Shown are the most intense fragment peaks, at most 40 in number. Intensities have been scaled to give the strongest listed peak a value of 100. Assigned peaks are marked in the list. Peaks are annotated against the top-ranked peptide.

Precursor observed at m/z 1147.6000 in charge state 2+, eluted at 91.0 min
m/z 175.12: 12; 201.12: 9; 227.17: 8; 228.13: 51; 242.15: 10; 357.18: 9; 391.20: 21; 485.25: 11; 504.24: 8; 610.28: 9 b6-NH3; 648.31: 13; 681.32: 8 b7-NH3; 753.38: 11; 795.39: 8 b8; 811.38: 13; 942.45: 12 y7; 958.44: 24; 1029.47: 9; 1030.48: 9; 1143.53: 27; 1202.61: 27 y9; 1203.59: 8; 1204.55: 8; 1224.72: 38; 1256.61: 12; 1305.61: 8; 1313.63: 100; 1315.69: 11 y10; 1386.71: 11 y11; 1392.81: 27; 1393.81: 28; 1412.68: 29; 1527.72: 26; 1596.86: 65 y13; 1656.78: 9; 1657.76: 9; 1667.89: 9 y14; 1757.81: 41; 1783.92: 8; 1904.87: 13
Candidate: GLLNNDAPLALFLFDEYLQK 90%
Mods: none
Molecular formula: C108H164N24O31
Theoretical neutral mass: 2293.1994 Da
Explained intensity: 21%
Bond coverage: 7 of 19
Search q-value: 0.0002
From protein: Ferritin (100122197, A0A7M7R1Q0)
Location: 200-219
Protein's organism: Nasonia vitripennis
Precursor neutral mass: 2293.185 Da

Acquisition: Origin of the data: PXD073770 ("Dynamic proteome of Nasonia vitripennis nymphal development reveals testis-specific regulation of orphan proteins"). Biological source: Nasonia vitripennis. Protein digestion was performed with trypsin. Instrument used: Q Exactive HF.